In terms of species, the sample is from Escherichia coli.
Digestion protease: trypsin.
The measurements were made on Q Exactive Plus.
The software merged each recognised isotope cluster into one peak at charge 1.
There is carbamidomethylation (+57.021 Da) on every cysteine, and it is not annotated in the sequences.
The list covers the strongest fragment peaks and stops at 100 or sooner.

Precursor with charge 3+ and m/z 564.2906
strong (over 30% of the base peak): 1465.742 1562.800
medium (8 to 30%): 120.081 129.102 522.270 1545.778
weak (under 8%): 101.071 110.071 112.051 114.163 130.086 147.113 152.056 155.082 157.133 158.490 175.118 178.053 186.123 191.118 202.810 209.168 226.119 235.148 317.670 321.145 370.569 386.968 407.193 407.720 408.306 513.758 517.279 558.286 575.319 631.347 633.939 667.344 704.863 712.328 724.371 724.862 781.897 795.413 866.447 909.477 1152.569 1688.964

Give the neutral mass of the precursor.
Neutral mass: 1689.850 Da; formula: (m/z − 1.00728) × 3.

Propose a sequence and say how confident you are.
1. GAPGAGKGTQAQFIMEK: 99%

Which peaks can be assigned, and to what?
1562.800 -> y15, 1465.742 -> y14, 522.270 -> b7-NH3, 1545.778 -> y15-NH3, 129.102 -> y1-H2O, 120.081 -> imm F, 101.071 -> a2, 781.897 -> y15(2+), 147.113 -> y1, 667.344 -> y5, 407.193 -> y3, 704.863 -> y13(2+), 724.371 -> y14-H2O(2+), 866.447 -> y7, 1152.569 -> y10, 130.086 -> y1-NH3, 186.123 -> GK internal, 558.286 -> precursor-H2O(3+), 795.413 -> y6, 724.862 -> y14-NH3(2+), 155.082 -> PG internal, 226.119 -> b3

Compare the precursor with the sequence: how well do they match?
Calc. m/z 564.2909, error -0.5 ppm.

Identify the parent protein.
Adenylate kinase (adk, P69442), residues 7 to 23.